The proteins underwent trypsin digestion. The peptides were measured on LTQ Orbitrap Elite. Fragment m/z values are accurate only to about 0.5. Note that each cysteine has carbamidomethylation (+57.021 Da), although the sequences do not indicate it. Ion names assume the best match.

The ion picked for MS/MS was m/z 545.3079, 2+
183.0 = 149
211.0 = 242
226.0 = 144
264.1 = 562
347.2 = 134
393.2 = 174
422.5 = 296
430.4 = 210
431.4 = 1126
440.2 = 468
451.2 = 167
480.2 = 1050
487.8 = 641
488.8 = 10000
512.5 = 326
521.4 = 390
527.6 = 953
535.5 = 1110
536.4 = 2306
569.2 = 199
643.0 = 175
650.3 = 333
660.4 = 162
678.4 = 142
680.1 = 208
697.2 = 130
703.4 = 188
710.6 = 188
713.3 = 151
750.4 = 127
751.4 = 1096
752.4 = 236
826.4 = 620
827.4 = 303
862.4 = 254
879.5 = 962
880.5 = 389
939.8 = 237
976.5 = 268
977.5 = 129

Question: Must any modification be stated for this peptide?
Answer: Yes. Mods: a SILAC label on K9.

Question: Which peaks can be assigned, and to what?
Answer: 488.8 is y8^2 | 536.4 is prec-H2O^2 | 431.4 is y7-H2O^2 | 751.4 is y6 | 879.5 is y7 | 826.4 is b7 | 264.1 is y2 | 440.2 is b4 | 521.4 is y4 | 880.5 is y7 isotope | 650.3 is y5 | 827.4 is b7 isotope | 976.5 is y8 | 862.4 is y7-NH3 | 211.0 is b2 | 752.4 is y6 isotope | 393.2 is y3 | 977.5 is y8 isotope

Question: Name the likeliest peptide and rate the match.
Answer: LPQTEQELK[+4.0251]
Estimated confidence: 99%

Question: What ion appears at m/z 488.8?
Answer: The identity of the m/z 488.8 peak is y8^2: the last 8 residues (PQTEQELK), charge 2+.